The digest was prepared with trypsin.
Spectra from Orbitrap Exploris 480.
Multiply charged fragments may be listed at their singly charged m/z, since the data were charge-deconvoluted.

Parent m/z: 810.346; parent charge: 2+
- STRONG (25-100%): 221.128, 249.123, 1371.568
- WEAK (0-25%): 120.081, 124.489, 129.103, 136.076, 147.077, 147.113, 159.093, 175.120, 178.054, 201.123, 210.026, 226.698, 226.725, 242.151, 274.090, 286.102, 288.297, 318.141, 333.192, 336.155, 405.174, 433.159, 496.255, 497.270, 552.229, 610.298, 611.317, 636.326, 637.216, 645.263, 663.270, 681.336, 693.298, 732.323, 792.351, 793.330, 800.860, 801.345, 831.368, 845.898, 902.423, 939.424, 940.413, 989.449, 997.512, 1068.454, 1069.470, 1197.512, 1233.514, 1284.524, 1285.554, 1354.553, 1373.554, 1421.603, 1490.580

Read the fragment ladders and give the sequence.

The precursor m/z of 810.346 at charge 2+ translates to a neutral mass of 1618.677 Da.

y fragments, read from the C-terminus, starting with one water and one proton (19.018):
y1 147.113: +128.095 = K
y2 333.192: +186.079 = W
y3 496.255: +163.063 = Y
y4 610.298: +114.043 = N
y5 681.336: +71.038 = A
y7 939.424: +258.088 = tentatively E + E
y8 1068.454: +129.030 = E
y9 1197.512: +129.058 = E
y11 1371.568: +174.056 = tentatively S + S
Delta (MH+ - last y): 248.12 = possibly F + T (order not shown)

b series read N-terminus first; origin at a proton (1.007):
b2 249.123: +248.116 = possibly F + T (order not shown)
b3 336.155: +87.032 = S
b5 552.229: +216.074 = possibly D + T, or E + S (order not shown)

Joining the ladders at b 336.155 and y 1197.512: 87.03 = S

These singly charged ions give only part of the sequence: [248.116 Da]SSEE[258.088 Da]ANYWK.

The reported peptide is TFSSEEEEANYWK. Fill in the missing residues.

248.116 = TF (calculated 248.116)
258.088 = EE (calculated 258.085)
Its calculated mass is 1618.679 Da, and the precursor gives 1618.677.

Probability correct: 0.99
Peak assignments:
221.13	a2
1371.57	y11
249.12	b2
1068.45	y8
939.42	y7
1197.51	y9
681.34	y5
801.35	p-H2O++
333.19	y2
496.26	y3
147.11	y1
120.08	F immonium
610.30	y4
336.16	b3
129.10	y1-H2O
136.08	Y immonium
1354.55	y11-NH3
405.17	b4-H2O
159.09	W immonium
433.16	int SSEE
552.23	b5